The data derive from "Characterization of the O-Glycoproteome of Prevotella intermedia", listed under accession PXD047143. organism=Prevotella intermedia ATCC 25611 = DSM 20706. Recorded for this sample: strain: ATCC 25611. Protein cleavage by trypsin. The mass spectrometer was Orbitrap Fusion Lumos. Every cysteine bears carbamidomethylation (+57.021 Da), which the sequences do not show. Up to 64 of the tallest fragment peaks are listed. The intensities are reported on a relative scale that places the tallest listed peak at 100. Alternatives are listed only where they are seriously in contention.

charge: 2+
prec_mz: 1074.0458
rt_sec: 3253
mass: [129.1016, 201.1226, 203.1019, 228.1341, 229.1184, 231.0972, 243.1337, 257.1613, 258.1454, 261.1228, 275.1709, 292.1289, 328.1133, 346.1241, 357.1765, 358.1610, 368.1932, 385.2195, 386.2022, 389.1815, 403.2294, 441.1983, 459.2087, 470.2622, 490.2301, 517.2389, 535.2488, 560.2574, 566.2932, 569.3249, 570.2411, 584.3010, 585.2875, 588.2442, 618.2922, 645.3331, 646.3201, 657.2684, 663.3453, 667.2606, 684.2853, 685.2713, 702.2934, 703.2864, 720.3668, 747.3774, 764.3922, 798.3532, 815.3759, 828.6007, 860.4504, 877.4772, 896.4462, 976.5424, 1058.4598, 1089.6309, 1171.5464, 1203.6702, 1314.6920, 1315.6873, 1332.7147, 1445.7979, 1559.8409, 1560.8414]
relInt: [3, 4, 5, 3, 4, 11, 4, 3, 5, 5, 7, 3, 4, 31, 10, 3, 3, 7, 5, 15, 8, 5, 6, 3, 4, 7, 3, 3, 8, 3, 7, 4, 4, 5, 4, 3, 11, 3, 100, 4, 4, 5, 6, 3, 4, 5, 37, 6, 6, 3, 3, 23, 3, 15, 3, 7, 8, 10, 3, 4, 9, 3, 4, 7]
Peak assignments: 275.17 is y2; 403.23 is y3; 566.29 is y4; 663.35 is y5; 764.39 is y6; 877.48 is y7; 976.54 is y8; 1089.63 is y9; 1203.67 is y10; 1332.71 is y11; 1445.80 is y12; 1559.84 is y13; 231.10 is b2; 346.12 is b3; 459.21 is b4; 588.24 is b5; 702.29 is b6; 815.38 is b7; 1058.46 is b9; 1171.55 is b10; 129.10 is y1-18; 257.16 is y2-18; 258.15 is y2-17; 385.22 is y3-18; 386.20 is y3-17; 646.32 is y5-17; 860.45 is y7-17; 1314.69 is y11-18; 1315.69 is y11-17; 328.11 is b3-18; 441.20 is b4-18; 570.24 is b5-18; 684.29 is b6-18; 685.27 is b6-17; 798.35 is b7-17; 203.10 is a2; 560.26 is a5; 201.12 is int DL-28; 228.13 is int NL; 229.12 is int DL; 243.13 is int LE; 261.12 is int PY; 292.13 is int YQ; 357.18 is int LEN; 358.16 is int EDL; 389.18 is int PYQ; 470.26 is int LENL; 490.23 is int TPYQ; 517.24 is int PYQQ; 1560.84 is y13 iso1
Candidate: TEDLENLENLVLTPYQQK
Conf.: 99%
Molecular formula: C94H151N23O34; Calculated monoisotopic mass: 2146.0794 Da; Bonds covered: 15 of 17; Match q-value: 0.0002; Observed mass: 2146.077 Da; Peptide ends: one end was not made by the enzyme; Stretches of unproven order: T1-E2, Q17-K18